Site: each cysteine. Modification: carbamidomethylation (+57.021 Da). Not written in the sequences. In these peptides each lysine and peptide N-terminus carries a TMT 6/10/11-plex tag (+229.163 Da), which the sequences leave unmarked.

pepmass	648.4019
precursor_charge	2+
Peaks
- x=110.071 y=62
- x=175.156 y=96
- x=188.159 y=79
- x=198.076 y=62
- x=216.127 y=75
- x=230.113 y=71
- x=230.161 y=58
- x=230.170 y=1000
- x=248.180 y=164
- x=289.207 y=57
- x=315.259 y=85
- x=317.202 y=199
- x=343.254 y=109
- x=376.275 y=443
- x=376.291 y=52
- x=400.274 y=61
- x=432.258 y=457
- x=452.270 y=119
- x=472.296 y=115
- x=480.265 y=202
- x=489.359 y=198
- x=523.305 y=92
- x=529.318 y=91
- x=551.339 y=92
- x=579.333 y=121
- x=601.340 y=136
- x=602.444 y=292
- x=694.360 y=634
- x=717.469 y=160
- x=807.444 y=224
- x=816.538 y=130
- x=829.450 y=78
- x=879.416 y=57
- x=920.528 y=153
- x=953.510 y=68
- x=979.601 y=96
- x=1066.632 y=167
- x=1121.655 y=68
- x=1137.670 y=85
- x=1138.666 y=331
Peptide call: SYVDLLK - 99%
PTMs: only the fixed ones
Chemical formula: C55[13C]8H104N10[15N]2O16
Error: -0.8 ppm
Explained intensity: 60%
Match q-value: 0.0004
Protein match: N-alpha-acetyltransferase 15, NatA auxiliary subunit (Naa15, Q80UM3)
Protein's organism: Mus musculus
Order not shown by the fragments: none
Peak identities: whole tag = 230.170, b4 = 694.360, y1 = 376.275, y3 = 602.444, b5 = 807.444, b2 = 480.265, b1 = 317.202, y2 = 489.359, y4 = 717.469, b6 = 920.528, y5 = 816.538, b3 = 579.333, a2 = 452.270, y6 = 979.601, a3 = 551.339, a1 = 289.207

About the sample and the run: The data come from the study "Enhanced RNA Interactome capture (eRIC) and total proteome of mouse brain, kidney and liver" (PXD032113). Sample source (organism): Mus musculus. Ex vivo enhanced RNA interactome capture (eRIC) was used to define the RNA-bound proteomes of mouse brain, kidney and liver, comparing UV-crosslinked organ cryosections with non-crosslinked controls and with the total proteome input. Organ cryosections UV-crosslinked (254 nm) or not, lysed, poly(A) RNPs captured on LNA2.T beads and RNase-eluted; SP3 digestion, TMT10plex labelling, high-pH fractionation; nano-LC C18 on Orbitrap Fusion Lumos, positive DDA. Proteins were proteolysed with trypsin. Instrument used: Orbitrap Fusion Lumos.